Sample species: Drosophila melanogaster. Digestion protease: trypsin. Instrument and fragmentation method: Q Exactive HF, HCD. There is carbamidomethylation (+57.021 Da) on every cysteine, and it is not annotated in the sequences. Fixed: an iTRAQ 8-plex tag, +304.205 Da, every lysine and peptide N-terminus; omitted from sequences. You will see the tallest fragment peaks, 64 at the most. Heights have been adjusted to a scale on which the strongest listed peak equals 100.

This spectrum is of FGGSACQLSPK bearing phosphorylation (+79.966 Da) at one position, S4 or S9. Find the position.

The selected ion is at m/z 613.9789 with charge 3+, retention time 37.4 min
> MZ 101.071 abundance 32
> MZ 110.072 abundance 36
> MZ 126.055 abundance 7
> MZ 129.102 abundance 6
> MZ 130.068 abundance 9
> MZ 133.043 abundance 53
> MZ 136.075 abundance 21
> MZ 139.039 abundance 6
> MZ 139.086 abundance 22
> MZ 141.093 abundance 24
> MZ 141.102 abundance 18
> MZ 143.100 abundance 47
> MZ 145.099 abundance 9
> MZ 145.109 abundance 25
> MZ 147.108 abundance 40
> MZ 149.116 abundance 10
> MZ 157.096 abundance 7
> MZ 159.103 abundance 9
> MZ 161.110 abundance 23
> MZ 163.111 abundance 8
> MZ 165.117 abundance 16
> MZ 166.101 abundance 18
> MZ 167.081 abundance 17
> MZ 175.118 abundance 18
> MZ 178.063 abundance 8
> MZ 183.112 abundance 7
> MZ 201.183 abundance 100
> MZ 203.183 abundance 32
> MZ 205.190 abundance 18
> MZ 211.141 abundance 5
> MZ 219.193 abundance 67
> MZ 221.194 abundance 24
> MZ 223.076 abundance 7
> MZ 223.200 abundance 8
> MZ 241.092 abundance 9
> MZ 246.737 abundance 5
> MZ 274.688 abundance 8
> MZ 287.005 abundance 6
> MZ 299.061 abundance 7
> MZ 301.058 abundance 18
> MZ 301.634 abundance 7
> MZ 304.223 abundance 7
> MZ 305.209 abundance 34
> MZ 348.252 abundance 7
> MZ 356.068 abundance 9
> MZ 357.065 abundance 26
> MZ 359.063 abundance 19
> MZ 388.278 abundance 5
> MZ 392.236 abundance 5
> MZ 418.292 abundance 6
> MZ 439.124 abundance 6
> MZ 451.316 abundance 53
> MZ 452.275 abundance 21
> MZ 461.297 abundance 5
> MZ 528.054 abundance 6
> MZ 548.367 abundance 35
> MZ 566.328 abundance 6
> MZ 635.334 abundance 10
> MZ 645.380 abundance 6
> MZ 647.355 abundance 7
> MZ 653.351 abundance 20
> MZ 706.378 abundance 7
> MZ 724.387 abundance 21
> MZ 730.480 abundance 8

It is on S9, making the peptide FGGSACQLS(+79.97)PK. It is S9, and not S4, that fits b4 at 653.351 and b5 at 724.387.

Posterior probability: 0.99
Explained peaks:
m/z 451.316: y1
m/z 548.367: y2
m/z 274.688: y2^2
m/z 452.275: b1
m/z 653.351: b4
m/z 724.387: b5
m/z 730.480: y4-H3PO4
m/z 635.334: b4-H2O
m/z 706.378: b5-H2O
m/z 101.071: Imm-Q
m/z 133.043: Imm-C(cam)
m/z 305.209: cleaved tag